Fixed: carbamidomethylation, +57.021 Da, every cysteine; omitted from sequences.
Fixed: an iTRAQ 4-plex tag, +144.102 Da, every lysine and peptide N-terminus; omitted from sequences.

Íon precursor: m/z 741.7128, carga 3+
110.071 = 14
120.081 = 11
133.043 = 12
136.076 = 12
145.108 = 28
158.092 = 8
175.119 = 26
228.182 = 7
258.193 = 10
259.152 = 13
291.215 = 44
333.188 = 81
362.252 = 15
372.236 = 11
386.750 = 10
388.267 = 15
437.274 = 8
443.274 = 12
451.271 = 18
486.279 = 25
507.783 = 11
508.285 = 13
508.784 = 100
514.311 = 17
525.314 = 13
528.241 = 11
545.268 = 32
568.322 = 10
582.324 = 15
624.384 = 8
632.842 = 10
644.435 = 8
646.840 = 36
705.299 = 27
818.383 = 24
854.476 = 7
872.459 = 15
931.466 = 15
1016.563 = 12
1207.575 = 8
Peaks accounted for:
120.08 → imm(F)
133.04 → imm(C(cam))
145.11 → whole tag
158.09 → y1-NH3
175.12 → y1
259.15 → b1
333.19 → y3
372.24 → b2
386.75 → b4++
451.27 → b5++
508.78 → b6++
528.24 → y5-NH3
545.27 → y5
582.32 → b7++
644.44 → b3
646.84 → b8++
705.30 → y6
818.38 → y7
931.47 → y8
1016.56 → b6
1207.58 → y10
Candidates:
1. NLKQEDFELLCPDGTR	confident, 99%
Precursor error: -3.6 ppm
Share of listed intensity explained: 66%
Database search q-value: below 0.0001
Order not fixed by the main ion series: P12-D13, G14-T15

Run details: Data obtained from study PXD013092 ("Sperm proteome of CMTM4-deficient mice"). The sample material stems from Mus musculus. Sample details: material: sperm; itraq mix: Cmtm4 knockout and wild type. Enzymatic digestion was performed using trypsin. MS used: Q Exactive.